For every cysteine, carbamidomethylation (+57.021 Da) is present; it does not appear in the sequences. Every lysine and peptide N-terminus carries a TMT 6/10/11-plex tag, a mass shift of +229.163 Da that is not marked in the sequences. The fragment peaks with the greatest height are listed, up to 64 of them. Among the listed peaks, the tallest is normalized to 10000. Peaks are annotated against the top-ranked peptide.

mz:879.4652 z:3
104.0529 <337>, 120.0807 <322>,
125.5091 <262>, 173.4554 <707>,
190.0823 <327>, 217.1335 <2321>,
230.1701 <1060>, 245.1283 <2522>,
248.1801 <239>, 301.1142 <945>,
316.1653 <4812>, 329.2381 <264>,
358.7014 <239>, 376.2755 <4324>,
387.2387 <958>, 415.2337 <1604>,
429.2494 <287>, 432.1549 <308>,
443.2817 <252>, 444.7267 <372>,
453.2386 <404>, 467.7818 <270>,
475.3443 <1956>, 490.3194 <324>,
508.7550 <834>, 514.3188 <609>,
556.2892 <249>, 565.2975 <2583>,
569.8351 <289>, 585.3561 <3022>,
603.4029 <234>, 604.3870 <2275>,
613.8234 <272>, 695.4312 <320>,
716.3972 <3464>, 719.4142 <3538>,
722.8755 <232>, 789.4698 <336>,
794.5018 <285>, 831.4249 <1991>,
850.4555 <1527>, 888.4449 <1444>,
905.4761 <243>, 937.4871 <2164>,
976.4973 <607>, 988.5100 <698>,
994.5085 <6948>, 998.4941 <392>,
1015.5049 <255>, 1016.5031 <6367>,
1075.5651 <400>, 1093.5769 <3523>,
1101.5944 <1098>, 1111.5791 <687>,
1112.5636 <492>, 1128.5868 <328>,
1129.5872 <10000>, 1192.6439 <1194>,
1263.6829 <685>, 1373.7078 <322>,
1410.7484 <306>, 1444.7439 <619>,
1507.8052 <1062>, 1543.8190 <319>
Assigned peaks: 376.2755 = y1; 475.3443 = y2; 604.3870 = y3; 719.4142 = y4; 850.4555 = y5; 937.4871 = y6; 994.5085 = y7; 1093.5769 = y8; 1192.6439 = y9; 1263.6829 = y10; 1410.7484 = y11; 1507.8052 = y12; 329.2381 = b1; 443.2817 = b2; 514.3188 = b3; 585.3561 = b4; 716.3972 = b5; 831.4249 = b6; 888.4449 = b7; 1016.5031 = b8; 1129.5872 = b9; 1373.7078 = b11; 1444.7439 = b12; 1543.8190 = b13; 976.4973 = y7-H2O; 1075.5651 = y8-H2O; 998.4941 = b8-H2O; 1111.5791 = b9-H2O; 1112.5636 = b9-NH3; 988.5100 = a8; 1101.5944 = a9; 217.1335 = internal PF-CO; 245.1283 = internal PF; 301.1142 = internal N(deam)GQ; 316.1653 = internal PFA; 415.2337 = internal PFAV; 429.2494 = internal LPFA; 432.1549 = internal MN(deam)GQ; 104.0529 = immonium M; 120.0807 = immonium F; 230.1701 = intact tag
Call: VNAAMN(deam)GQLPFAVVGSMDEVK - 99%
Mods: deamidation on N6 | Theoretical neutral mass: 2635.3755 Da | Cleavages seen: 20 of 20 | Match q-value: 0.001 | Taxon: Homo sapiens | Residues the ladder does not order: none

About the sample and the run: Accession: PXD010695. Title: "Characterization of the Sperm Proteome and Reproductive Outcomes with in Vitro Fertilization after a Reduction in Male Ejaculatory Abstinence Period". Material from Homo sapiens was analysed. The study asks why semen from a short ejaculatory abstinence gives better sperm quality and IVF outcomes. Normal men gave a semen sample after 3–7 days of abstinence and a second one after 1–3 hours, and sperm proteomes and protein lysine modifications were compared between the two abstinence periods. Conditions of this sample: material: sperm from semen; clinical group: normal. The peptides result from digestion with trypsin. For these measurements the instrument was Orbitrap Fusion and fragmentation was done by HCD.